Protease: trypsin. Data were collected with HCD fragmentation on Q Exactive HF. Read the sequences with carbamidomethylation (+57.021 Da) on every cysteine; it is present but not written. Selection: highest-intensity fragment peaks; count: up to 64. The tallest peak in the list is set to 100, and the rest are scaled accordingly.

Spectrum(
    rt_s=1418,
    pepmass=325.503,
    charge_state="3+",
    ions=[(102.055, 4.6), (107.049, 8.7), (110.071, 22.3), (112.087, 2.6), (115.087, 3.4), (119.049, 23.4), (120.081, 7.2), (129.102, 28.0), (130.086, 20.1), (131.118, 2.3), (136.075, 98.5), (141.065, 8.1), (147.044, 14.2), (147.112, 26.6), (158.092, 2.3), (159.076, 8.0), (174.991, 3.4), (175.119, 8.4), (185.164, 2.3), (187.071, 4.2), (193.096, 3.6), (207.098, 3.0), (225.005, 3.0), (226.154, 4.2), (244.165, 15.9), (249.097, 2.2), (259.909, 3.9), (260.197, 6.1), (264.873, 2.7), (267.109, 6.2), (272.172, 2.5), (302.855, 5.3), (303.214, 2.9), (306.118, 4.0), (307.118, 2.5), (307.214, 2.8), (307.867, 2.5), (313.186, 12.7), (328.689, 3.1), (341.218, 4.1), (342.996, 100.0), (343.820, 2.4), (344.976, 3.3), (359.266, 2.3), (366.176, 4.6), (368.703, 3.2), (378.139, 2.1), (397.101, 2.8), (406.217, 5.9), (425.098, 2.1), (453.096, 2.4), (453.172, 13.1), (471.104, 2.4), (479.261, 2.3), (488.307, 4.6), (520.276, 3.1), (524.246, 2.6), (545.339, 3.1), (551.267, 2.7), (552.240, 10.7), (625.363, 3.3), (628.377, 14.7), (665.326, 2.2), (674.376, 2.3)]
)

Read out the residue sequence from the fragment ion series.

From precursor m/z 325.503 and charge 3+, the neutral mass comes to 973.487 Da.

Take water plus a proton (19.018) as the start and read the y series from the C-terminus:
y1 147.112: +128.094 = K
y2 260.197: +113.085 = L/I
y3 359.266: +99.069 = V
y4 488.307: +129.041 = E
y5 625.363: +137.056 = H
From the last y ion to the intact peptide (MH+): 349.13 = a mass that would fit W + Y

Sequence with mass gaps: [349.13]HEVLK. L = Leu or Ile.

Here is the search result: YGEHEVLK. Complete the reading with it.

349.13 Da is YGE, whose residues add up to 349.127.
Calculated mass 973.487 Da; observed 973.487 Da.

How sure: high
Ion assignments: imm. E 102.055 | imm. H 110.071 | y1-H2O+ 129.102 | y1-NH3+ 130.086 | imm. Y 136.075 | y1+ 147.112 | a2+ 193.096 | y2+ 260.197 | y5++ 313.186 | y3+ 359.266 | internal HEV 366.176 | y6-H2O++ 368.703 | y7++ 406.217 | internal GEHE 453.172 | internal HEVL 479.261 | y4+ 488.307 | y5+ 625.363